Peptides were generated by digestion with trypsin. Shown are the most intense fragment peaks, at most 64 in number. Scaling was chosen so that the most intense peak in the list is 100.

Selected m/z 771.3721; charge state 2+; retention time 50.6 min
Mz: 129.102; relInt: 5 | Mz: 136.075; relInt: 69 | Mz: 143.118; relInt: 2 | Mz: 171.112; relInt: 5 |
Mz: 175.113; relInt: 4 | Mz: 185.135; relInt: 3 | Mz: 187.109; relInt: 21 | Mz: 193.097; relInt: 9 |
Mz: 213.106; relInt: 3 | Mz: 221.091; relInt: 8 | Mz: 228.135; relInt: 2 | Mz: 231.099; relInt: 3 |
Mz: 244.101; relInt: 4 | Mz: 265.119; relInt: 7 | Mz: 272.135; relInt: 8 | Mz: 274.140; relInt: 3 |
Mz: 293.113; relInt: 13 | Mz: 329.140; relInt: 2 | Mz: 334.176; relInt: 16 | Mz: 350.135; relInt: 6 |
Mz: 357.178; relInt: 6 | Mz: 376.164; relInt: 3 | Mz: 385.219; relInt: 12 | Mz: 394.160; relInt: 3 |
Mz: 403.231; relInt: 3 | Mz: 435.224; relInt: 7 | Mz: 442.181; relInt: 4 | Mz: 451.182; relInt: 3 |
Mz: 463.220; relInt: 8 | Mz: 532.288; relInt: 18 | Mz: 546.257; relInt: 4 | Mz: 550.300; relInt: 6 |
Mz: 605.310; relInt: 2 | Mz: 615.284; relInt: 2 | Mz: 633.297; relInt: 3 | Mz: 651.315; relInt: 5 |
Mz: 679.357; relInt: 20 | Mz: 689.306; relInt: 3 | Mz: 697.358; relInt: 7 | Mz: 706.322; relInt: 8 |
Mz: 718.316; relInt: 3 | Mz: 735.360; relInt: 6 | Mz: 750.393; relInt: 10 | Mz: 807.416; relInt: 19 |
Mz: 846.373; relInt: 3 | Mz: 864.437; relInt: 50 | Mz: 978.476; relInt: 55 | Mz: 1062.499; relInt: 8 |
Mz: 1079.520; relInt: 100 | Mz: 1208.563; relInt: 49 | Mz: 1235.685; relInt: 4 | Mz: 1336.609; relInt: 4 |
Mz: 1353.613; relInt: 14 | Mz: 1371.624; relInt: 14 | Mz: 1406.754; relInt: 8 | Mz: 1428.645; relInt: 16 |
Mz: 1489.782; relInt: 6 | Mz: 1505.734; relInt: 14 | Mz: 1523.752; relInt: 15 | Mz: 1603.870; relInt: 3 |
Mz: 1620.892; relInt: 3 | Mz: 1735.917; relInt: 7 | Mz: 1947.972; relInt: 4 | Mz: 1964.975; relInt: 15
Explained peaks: no ion series assigned
Possible sequences: unidentified
Observed mass: 1540.730 Da